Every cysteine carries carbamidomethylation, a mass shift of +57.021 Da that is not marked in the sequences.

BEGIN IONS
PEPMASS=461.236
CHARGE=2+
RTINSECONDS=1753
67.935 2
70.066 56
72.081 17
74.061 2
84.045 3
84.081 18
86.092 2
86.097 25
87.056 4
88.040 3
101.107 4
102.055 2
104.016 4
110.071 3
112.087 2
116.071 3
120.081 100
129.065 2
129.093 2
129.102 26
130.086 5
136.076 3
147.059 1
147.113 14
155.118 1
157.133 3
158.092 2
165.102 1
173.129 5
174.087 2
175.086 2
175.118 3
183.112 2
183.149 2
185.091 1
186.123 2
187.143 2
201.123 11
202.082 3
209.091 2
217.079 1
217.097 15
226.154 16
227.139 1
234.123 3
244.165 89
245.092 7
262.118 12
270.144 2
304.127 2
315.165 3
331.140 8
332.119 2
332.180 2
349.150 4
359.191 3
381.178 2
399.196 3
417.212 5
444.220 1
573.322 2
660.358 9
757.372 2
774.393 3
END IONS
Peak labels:
m/z 147.11: y1 +K
m/z 244.17: y2 +P
m/z 359.19: y3 +D
m/z 573.32: y5 +LT
m/z 660.36: y6 +S
m/z 774.39: y7 +N
m/z 262.12: b2 +FN
m/z 349.15: b3 +S
m/z 129.10: y1-H2O
m/z 130.09: y1-NH3
m/z 226.15: y2-H2O
m/z 227.14: y2-NH3
m/z 757.37: y7-NH3
m/z 245.09: b2-NH3
m/z 331.14: b3-H2O
m/z 332.12: b3-NH3
m/z 444.22: b4-H2O
m/z 234.12: a2
m/z 173.13: int SL-CO
m/z 174.09: int NS-CO
m/z 183.11: int SL-H2O
m/z 201.12: int SL
m/z 202.08: int NS
m/z 217.08: int TD
m/z 315.17: int NSL
m/z 70.07: immonium P
m/z 74.06: immonium T
m/z 84.08: immonium K-NH3
m/z 86.10: immonium L/I
m/z 87.06: immonium N
m/z 88.04: immonium D
m/z 101.11: immonium K
m/z 120.08: immonium F
Matches:
#1 FNSLTDPK, 0.99
Modified residues: none
Formula: C41H64N10O14
Intensity explained: 82%
Residues the ladder does not order: L4-T5

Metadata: Cleavage enzyme: trypsin. Data were collected with HCD fragmentation on Q Exactive.